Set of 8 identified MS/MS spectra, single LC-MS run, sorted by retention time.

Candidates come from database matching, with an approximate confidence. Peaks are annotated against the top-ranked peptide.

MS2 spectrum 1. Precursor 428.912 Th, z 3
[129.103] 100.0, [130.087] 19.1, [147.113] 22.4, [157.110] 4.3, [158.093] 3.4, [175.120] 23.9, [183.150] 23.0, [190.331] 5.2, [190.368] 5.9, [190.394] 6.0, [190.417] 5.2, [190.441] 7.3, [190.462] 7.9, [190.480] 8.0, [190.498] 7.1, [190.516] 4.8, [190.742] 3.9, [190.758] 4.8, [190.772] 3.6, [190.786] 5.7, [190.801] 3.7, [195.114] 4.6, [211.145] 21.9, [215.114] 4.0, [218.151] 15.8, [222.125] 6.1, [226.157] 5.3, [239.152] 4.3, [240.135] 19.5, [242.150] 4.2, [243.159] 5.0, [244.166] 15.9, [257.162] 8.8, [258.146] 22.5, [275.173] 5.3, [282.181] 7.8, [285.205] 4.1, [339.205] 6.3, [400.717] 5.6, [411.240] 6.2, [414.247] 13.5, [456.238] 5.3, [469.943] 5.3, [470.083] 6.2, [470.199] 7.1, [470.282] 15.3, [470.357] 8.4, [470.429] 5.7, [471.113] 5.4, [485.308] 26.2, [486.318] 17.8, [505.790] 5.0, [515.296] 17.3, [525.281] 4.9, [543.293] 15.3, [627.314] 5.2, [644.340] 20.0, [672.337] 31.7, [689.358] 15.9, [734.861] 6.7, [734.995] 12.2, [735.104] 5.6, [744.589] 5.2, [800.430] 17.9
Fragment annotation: 147.113 y1; 275.173 y2; 485.308 y4; 243.159 y4^2+; 285.205 b2; 414.247 b3; 543.293 b4; 672.337 b5; 800.430 b6; 400.717 b6^2+; 505.790 b8^2+; 129.103 y1-H2O; 130.087 y1-NH3; 257.162 y2-H2O; 258.146 y2-NH3; 525.281 b4-H2O; 515.296 a4; 644.340 a5; 339.205 int. PLQ
Likeliest peptide: RKEEEKPLQK, probability 90%

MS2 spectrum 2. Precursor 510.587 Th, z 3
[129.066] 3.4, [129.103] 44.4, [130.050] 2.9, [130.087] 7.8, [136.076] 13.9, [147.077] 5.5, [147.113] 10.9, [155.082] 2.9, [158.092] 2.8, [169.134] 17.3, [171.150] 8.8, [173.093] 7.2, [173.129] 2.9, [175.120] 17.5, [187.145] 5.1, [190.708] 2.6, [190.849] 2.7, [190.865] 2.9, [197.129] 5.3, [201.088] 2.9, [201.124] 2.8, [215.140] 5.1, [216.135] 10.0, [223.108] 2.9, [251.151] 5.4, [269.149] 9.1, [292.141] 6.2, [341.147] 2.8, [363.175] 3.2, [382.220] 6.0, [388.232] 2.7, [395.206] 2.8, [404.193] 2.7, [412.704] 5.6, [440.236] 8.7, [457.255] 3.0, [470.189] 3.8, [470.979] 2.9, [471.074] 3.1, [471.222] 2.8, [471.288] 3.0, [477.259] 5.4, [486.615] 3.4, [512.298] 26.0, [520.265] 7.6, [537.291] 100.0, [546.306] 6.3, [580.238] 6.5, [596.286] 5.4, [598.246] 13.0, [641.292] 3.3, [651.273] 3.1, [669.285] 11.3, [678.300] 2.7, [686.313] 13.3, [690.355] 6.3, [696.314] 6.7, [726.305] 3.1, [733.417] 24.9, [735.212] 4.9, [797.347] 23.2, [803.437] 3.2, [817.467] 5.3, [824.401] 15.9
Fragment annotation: 175.120 y1; 440.236 y4; 537.291 y5; 269.149 y5^2+; 733.417 y7; 598.246 b7; 669.285 b8; 797.347 b9; 158.092 y1-NH3; 520.265 y5-NH3; 580.238 b7-H2O; 651.273 b8-H2O; 641.292 a8; 129.066 int. GA; 155.082 int. PG; 169.134 int. PV-CO; 197.129 int. PV; 292.141 int. PGH; 341.147 int. PEGG; 470.189 int. PEGGE
Likeliest peptide: APEGGEGAQPVPGHAR, probability 90%

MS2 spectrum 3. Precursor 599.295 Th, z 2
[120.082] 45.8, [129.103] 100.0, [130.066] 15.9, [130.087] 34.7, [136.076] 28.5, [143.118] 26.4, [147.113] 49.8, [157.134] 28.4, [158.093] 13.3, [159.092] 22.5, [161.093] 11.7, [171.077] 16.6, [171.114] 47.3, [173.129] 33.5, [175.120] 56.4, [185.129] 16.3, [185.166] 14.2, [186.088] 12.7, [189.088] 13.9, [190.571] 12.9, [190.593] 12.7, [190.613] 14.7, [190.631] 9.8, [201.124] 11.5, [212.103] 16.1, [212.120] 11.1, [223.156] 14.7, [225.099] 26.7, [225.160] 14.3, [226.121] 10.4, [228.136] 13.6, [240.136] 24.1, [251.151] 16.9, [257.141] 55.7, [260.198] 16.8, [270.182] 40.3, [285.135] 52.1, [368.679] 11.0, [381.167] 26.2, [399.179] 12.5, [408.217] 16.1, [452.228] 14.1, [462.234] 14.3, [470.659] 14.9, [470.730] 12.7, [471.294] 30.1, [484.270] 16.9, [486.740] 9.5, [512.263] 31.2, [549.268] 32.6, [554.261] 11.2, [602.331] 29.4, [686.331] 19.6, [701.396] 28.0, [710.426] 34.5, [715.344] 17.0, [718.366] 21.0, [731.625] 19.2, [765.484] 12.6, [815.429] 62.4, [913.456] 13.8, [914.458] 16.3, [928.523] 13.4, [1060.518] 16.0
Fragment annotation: 147.113 y1; 462.234 y3; 549.268 y4; 686.331 y5; 913.456 y7; 1060.518 y8; 285.135 b2; 399.179 b3; 512.263 b4; 368.679 b6^2+; 129.103 y1-H2O; 130.087 y1-NH3; 381.167 b3-H2O; 257.141 a2; 484.270 a4; 452.228 int. NIHS; 120.082 immonium F; 159.092 immonium W
Likeliest peptide: HFNIHSWEK, probability 99%

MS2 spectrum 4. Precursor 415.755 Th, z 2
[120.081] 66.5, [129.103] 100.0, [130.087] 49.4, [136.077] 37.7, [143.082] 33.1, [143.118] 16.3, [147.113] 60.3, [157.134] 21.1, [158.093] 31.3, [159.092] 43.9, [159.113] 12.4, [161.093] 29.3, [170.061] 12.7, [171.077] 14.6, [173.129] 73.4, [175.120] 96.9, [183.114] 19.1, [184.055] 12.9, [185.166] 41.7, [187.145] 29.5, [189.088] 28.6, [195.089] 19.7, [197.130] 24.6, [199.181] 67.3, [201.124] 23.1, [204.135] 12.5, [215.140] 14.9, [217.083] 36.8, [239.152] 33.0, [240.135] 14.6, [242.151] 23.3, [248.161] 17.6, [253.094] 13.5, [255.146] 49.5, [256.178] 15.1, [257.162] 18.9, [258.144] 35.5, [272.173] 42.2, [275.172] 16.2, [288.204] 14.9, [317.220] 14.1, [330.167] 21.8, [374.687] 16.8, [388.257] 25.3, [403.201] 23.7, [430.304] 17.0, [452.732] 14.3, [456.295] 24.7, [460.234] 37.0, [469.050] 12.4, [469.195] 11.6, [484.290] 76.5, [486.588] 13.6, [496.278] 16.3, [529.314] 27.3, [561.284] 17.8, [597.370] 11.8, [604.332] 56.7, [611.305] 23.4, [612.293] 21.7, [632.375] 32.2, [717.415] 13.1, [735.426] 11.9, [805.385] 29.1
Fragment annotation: 147.113 y1; 275.172 y2; 388.257 y3; 604.332 y5; 717.415 y6; 129.103 y1-H2O; 130.087 y1-NH3; 257.162 y2-H2O; 258.144 y2-NH3; 199.181 a2
Likeliest peptide: LISELQK, probability 90%
Likely co-fragmented peptide: VRVELSTGMPR, charge 3, m/z 415.57; its peaks: 175.120 y1; 256.178 b2; 272.173 y2; 460.234 y4; 484.290 b4; 561.284 y5; 597.370 b5

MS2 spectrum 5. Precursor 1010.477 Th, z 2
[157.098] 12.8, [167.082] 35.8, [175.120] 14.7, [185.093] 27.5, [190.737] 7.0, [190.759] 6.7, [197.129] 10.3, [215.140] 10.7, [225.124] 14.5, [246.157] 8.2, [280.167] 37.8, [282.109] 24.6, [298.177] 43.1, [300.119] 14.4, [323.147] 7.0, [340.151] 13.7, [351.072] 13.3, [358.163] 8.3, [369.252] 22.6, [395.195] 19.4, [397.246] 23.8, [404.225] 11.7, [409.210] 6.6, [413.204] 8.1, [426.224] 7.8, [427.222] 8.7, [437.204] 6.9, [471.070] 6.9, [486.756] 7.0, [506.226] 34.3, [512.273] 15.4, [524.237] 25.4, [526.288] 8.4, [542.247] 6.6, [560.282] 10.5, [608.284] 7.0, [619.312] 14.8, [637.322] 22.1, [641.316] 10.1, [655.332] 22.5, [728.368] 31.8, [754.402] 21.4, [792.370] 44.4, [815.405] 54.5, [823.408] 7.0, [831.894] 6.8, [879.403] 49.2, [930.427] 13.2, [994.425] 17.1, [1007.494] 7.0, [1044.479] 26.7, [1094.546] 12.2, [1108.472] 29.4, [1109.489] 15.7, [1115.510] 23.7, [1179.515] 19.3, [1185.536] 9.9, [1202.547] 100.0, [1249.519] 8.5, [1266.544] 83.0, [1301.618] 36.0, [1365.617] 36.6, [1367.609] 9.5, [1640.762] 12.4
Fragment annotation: 175.120 y1; 404.225 y3; 608.284 y5; 792.370 y7; 879.403 y8; 994.425 y9; 1108.472 y10; 1179.515 y11; 1266.544 y12; 1365.617 y13; 831.894 y16^2+; 358.163 b3; 542.247 b5; 655.332 b6; 754.402 b7; 728.368 y7-CH4SO; 815.405 y8-CH4SO; 930.427 y9-CH4SO; 1044.479 y10-CH4SO; 1115.510 y11-CH4SO; 1202.547 y12-CH4SO; 1249.519 y12-NH3; 1301.618 y13-CH4SO; 225.124 b2-H2O; 340.151 b3-H2O; 437.204 b4-H2O; 524.237 b5-H2O; 637.322 b6-H2O; 215.140 a2; 280.167 int. PSL-H2O; 282.109 int. DPS-H2O; 298.177 int. PSL; 300.119 int. DPS; 397.246 int. PSLV; 413.204 int. LDPS
Likeliest peptide: ELDPSLVSANDSPSGM[+15.9949]QTR, probability 99%

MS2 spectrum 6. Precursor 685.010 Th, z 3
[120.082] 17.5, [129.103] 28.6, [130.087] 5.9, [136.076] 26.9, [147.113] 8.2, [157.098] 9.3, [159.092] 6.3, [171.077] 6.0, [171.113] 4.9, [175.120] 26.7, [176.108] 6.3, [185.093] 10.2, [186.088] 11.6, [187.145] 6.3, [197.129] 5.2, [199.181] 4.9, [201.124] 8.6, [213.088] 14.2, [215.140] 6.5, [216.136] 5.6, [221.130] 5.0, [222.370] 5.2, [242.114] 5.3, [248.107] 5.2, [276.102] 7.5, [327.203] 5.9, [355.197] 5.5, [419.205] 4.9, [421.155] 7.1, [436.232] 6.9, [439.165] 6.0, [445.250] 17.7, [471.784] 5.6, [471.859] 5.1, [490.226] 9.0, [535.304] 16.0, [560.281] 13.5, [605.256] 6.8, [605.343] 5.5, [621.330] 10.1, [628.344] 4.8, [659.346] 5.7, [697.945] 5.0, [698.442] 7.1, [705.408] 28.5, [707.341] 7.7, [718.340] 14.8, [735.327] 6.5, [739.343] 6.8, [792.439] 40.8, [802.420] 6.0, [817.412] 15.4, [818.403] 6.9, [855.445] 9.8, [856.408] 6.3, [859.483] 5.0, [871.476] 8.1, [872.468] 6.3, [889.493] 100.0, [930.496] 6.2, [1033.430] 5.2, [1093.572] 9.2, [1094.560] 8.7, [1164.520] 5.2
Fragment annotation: 175.120 y1; 436.232 y3; 535.304 y4; 705.408 y6; 792.439 y7; 889.493 y8; 445.250 y8^2+; 216.136 b2; 1164.520 b10; 419.205 y3-NH3; 871.476 y8-H2O; 872.468 y8-NH3; 1033.430 b9-H2O; 157.098 int. PS-CO; 171.113 int. GI; 185.093 int. PS; 201.124 int. SL; 242.114 int. PSG; 248.107 int. M[+15.9949]Q-CO; 276.102 int. M[+15.9949]Q; 327.203 int. IVN; 355.197 int. LPSG; 120.082 immonium F
Likeliest peptide: SKENTM[+15.9949]QESLPSGIVNFR, probability 90%

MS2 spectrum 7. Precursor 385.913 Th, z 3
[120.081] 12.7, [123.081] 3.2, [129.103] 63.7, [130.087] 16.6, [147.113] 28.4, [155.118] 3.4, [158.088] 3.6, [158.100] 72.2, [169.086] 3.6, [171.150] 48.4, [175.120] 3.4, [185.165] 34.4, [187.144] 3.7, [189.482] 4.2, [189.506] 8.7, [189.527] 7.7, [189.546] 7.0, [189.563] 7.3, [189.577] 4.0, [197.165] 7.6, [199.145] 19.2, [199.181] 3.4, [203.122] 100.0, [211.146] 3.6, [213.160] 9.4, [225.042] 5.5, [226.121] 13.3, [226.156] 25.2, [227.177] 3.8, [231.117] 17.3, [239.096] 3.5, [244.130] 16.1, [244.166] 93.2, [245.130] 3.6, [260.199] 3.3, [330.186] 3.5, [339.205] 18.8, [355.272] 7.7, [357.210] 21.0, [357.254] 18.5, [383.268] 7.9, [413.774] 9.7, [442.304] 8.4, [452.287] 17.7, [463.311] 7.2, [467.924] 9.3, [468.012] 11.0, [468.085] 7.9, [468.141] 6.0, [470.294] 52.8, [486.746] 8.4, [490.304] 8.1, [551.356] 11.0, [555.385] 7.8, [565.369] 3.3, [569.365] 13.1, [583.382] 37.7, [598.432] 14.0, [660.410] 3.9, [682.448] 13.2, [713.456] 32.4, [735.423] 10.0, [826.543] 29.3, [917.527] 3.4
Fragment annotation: 147.113 y1; 244.166 y2; 357.254 y3; 598.432 y5; 713.456 y6; 826.543 y7; 413.774 y7^2+; 463.311 y8^2+; 231.117 b2; 330.186 b3; 129.103 y1-H2O; 130.087 y1-NH3; 226.156 y2-H2O; 203.122 a2; 355.272 int. KLL
Likeliest peptide: MVVLDKLLPK, probability 99%

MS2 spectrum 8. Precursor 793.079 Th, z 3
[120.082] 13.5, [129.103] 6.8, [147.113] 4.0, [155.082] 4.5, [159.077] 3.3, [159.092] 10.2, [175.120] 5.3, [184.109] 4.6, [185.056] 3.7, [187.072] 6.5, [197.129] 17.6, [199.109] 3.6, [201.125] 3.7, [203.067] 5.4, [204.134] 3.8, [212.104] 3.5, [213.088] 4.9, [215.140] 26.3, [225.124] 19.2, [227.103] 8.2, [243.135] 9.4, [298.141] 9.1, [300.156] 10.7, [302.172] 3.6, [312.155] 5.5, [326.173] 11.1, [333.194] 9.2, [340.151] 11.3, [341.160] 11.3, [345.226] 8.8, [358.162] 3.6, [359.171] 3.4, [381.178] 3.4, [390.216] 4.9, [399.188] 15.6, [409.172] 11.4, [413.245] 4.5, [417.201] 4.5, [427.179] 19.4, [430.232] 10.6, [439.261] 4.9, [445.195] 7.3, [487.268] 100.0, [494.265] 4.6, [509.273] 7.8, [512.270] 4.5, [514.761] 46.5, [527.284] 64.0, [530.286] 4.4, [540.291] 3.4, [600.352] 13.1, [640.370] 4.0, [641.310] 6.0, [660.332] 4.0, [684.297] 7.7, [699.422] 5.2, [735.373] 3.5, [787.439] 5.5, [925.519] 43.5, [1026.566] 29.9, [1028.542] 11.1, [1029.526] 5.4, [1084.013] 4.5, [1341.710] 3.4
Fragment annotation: 147.113 y1; 204.134 y2; 430.232 y4; 527.284 y5; 640.370 y6; 787.439 y7; 187.072 b2; 300.156 b3; 413.245 b4; 129.103 y1-H2O; 509.273 y5-H2O; 660.332 y12-NH3^2+; 512.270 b9-H2O^2+; 159.077 a2; 381.178 int. PPEG; 120.082 immonium F
Likeliest peptide: GEILLEEEKSTDFVFIPPEGK, probability 90%

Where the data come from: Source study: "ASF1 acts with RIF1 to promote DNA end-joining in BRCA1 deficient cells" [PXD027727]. Sample from Homo sapiens. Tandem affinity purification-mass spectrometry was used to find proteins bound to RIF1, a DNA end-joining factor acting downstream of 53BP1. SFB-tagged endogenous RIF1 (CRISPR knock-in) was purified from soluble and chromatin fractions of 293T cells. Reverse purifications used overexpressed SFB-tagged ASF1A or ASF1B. Protein digestion was performed with trypsin. For these measurements the instrument was Q Exactive HF and fragmentation was done by HCD.